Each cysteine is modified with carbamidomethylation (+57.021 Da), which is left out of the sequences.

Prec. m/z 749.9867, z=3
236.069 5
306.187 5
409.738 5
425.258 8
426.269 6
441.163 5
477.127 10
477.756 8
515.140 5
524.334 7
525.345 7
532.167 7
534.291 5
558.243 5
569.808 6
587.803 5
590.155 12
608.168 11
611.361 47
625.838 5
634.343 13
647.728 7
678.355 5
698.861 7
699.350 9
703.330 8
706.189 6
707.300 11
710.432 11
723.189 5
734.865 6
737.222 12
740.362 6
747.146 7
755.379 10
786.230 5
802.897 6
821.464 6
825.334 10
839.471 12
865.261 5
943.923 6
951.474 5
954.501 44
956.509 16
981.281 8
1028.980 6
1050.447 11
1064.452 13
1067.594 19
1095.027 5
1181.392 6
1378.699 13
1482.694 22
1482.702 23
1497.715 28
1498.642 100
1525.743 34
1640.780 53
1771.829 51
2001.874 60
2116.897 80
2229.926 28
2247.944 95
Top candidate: MDDDMDEEEAIDEVSVHLR
Assignment confidence: 99%
Next best: none found
Elemental formula: C90H142N24O39S2; Theoretical neutral mass: 2246.9307 Da; Mass error: +3.3 ppm; Matched intensity: 61%; Bond coverage: 16 of 18
Annotation:
236.069 5 ?
306.187 5 y(5)++
409.738 5 ?
425.258 8 y(3)+
426.269 6 ?
441.163 5 ?
477.127 10 b(4)+
477.756 8 y(8)++
515.140 5 ?
524.334 7 y(4)+
525.345 7 ?
532.167 7 ?
534.291 5 y(9)++
558.243 5 ?
569.808 6 y(10)++
587.803 5 ?
590.155 12 b(5)-H2O+
608.168 11 b(5)+
611.361 47 y(5)+
625.838 5 ?
634.343 13 y(11)++
647.728 7 ?
678.355 5 ?
698.861 7 y(12)++
699.350 9 ?
703.330 8 ?
706.189 6 ?
707.300 11 ?
710.432 11 y(6)+
723.189 5 b(6)+
734.865 6 ?
737.222 12 ?
740.362 6 ?
747.146 7 ?
755.379 10 ?
786.230 5 ?
802.897 6 ?
821.464 6 y(7)-H2O+
825.334 10 ?
839.471 12 y(7)+
865.261 5 ?
943.923 6 y(16)++
951.474 5 ?
954.501 44 y(8)+
956.509 16 ?
981.281 8 b(8)+
1028.980 6 ?
1050.447 11 y(18)-NH3++
1064.452 13 ?
1067.594 19 y(9)+
1095.027 5 ?
1181.392 6 ?
1378.699 13 y(12)-H2O+
1482.694 22 ?
1482.702 23 ?
1497.715 28 ?
1498.642 100 ?
1525.743 34 y(13)+
1640.780 53 y(14)+
1771.829 51 y(15)+
2001.874 60 y(17)+
2116.897 80 y(18)+
2229.926 28 ?
2247.944 95 p+

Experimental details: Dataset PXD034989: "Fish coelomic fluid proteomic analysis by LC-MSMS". Sample details: organism: Oncorhynchus mykiss. Cleaved with trypsin. For these measurements the instrument was timsTOF Pro.